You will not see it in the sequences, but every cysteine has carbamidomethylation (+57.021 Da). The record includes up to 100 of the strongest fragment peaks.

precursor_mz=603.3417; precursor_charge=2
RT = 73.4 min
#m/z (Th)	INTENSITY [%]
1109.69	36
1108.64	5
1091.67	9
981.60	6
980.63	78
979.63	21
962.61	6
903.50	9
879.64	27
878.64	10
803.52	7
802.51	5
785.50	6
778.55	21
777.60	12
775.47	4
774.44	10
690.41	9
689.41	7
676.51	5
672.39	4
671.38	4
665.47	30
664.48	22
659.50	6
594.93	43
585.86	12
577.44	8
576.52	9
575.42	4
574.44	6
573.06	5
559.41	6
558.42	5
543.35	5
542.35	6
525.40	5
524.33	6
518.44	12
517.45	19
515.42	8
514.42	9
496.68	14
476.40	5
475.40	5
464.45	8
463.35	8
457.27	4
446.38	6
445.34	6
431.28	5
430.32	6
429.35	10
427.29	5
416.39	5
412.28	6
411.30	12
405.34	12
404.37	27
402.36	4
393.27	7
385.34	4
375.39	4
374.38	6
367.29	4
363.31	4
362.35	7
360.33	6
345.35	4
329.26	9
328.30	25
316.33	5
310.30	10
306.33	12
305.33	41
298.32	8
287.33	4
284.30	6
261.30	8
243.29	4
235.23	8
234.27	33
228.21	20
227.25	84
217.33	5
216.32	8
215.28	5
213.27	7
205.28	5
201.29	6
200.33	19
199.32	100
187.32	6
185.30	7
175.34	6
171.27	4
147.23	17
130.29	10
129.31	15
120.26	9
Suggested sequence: PETTLFLVASK (prob. 99%)
Mods: none; Monoisotopic mass: 1204.6703 Da; Mass error: -1.2 ppm; Explained intensity: 43%; Bond coverage: 10 of 10; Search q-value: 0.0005; Measured neutral mass: 1204.669 Da
Matched peaks:
y1+ 147.23
y2+ 234.27
y3+ 305.33
y4+ 404.37
y5+ 517.45
y6+ 664.48
y7+ 777.60
y8+ 878.64
y9+ 979.63
y10+ 1108.64
b2+ 227.25
b3+ 328.30
b4+ 429.35
b5+ 542.35
b6+ 689.41
b7+ 802.51
y1-H2O+ 129.31
y2-H2O+ 216.32
y3-H2O+ 287.33
y10-NH3+ 1091.67
b3-H2O+ 310.30
b4-H2O+ 411.30
b5-H2O+ 524.33
b6-H2O+ 671.38
a2+ 199.32
a5+ 514.42
immonium F 120.26

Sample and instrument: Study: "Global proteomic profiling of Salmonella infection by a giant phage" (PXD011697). Proteins were proteolysed with trypsin. MS/MS acquired on Orbitrap Fusion Lumos. Low-resolution MS/MS; allow 0.5 m/z on fragment masses.